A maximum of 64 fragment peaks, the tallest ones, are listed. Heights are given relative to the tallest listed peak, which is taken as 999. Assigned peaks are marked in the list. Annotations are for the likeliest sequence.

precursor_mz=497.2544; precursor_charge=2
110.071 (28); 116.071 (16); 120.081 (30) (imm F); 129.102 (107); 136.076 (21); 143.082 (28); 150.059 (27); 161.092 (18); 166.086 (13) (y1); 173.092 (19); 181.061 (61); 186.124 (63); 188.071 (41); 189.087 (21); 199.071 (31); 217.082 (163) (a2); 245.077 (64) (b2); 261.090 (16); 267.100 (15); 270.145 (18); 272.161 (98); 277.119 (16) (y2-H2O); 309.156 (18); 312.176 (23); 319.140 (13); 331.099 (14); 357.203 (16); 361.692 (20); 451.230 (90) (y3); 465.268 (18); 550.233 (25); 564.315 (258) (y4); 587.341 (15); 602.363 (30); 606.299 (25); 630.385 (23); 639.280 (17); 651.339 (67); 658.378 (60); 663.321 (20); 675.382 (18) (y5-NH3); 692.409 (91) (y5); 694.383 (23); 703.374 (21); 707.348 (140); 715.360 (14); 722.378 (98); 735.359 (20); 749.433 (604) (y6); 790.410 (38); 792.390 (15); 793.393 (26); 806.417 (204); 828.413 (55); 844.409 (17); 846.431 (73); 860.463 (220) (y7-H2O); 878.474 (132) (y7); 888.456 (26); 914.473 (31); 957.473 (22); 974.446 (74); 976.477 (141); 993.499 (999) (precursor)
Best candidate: DEGKIREF
Assignment confidence: almost certain, 99%
Modified residues: none | Formula: C43H68N12O15 | Precursor mass error: +1.5 ppm | Intensity explained: 57% | Backbone bonds with an ion: 6 of 7 | Protein: Chromodomain-helicase-DNA-binding protein 8 (CHD8, Q9HCK8) | Position in protein: 768-775 | Organism: Homo sapiens | Observed mass: 992.494 Da

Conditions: The biological source of the sample is Homo sapiens. The sample: material: primary tumor tissue (large intestine); clinical group: colorectal adenocarcinoma; extract: HLA class I peptides (W6/32 immunoprecipitation). No protease digestion was performed before the peptides were measured. MS instrument: Orbitrap Ascend.